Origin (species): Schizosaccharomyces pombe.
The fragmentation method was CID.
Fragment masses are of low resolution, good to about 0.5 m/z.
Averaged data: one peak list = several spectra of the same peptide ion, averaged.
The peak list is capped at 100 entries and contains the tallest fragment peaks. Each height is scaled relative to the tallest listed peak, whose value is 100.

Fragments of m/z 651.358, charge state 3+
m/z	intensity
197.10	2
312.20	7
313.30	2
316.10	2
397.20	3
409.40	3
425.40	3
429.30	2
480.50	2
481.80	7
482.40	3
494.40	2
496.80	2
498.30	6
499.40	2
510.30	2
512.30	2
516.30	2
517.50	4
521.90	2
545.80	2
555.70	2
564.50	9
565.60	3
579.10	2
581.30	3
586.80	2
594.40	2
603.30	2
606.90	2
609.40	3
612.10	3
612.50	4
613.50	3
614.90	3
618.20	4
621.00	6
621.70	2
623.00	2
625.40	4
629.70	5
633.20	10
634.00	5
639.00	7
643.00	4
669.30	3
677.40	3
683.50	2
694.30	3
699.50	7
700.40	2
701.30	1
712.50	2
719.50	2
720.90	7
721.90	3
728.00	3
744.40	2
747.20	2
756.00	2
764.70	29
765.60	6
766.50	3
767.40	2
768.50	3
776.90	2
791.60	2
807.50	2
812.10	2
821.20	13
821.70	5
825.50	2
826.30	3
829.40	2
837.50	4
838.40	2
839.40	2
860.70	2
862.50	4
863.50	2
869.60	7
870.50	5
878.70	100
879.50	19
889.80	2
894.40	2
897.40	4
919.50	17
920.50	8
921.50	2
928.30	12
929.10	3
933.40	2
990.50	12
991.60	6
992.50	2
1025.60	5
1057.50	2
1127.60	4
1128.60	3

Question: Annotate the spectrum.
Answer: y4 498.30, y6 +SN 699.50, y7 +Y 862.50, y8 +G 919.50, y9 +A 990.50, y10 +H 1127.60, y10²⁺ 564.50, y12²⁺ +LL 677.40, y13²⁺ +S 720.90, y14²⁺ +S 764.70, y15²⁺ +I 821.20, y16²⁺ +D 878.70, y17²⁺ +V 928.30, b2 +PV 197.10, b3 +D 312.20, b8 825.50, b9²⁺ +H 481.80, b11²⁺ +AG 545.80, b6-H2O 581.30, y4 13C 499.40, y6 13C 700.40, y7 13C 863.50, y8 13C 920.50, y9 13C 991.60, y10 13C 1128.60

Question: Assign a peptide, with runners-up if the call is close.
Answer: PVDISSLLHAGYSNPLLR, probability 99%

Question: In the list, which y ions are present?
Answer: y4, y6, y7, y8, y9, y10, y12, y13, y14, y15, y16 and y17.

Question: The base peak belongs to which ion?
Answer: mz=878.70; ion=y16²⁺; description=the last 16 residues (DISSLLHAGYSNPLLR), charge 2+

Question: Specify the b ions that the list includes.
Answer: b2, b3, b8, b9 and b11.

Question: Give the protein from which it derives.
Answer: Delta-aminolevulinic acid dehydratase (hem2, P78974), residues 2 to 19.